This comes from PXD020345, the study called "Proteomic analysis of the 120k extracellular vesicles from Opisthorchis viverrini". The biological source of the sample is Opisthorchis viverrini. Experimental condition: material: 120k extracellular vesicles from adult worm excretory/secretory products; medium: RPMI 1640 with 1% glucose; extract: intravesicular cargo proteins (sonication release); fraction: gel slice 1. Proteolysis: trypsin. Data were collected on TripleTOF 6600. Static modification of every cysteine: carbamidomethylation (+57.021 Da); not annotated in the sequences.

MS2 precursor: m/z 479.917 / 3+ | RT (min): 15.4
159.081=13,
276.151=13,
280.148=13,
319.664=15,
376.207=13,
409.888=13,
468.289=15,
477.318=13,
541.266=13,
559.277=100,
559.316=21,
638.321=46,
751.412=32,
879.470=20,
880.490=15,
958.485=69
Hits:
#1 HLATSQLQPTDAR, fairly confident, 90%
Elemental formula: C60H100N20O21
Theoretical neutral mass: 1436.7372 Da
From protein: glutamyl aminopeptidase (T265_10528, A0A074Z245)
Residues: 235-247
Taxon: Opisthorchis viverrini
Neutral mass: 1436.729 Da
Order taken from the database: H1-Q6, P9-R13
Peak assignments: y5 = 559.277; y5++ = 280.148; b6 = 638.321; b6++ = 319.664; b7 = 751.412; b7++ = 376.207; b8 = 879.470; y5-H2O = 541.266; b9-H2O = 958.485